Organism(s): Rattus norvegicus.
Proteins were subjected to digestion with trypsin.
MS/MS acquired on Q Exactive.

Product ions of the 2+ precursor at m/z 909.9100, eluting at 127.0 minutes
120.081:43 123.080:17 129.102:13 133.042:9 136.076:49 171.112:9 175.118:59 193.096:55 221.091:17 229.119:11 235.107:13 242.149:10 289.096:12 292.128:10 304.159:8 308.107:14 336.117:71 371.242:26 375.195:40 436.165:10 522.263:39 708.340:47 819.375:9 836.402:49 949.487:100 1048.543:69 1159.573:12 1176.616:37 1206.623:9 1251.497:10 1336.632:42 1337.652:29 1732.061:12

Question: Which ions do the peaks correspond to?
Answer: F immonium at 120.081, C(cam) immonium at 133.042, Y immonium at 136.076, y_1 at 175.118, a_2 at 193.096, b_2 at 221.091, LQ internal at 242.149, C[+57.0215]Q internal at 289.096, y_2 at 304.159, b_3 at 336.117, y_3 at 375.195, FC[+57.0215]Q internal at 436.165, y_4 at 522.263, y_5 at 708.340, y_6-NH3 at 819.375, y_6 at 836.402, y_7 at 949.487, y_8 at 1048.543, y_9-NH3 at 1159.573, y_9 at 1176.616, y_10 at 1336.632

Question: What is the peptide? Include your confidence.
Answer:
#1 GYDFC[+57.0215]QVLQWFAER [99%]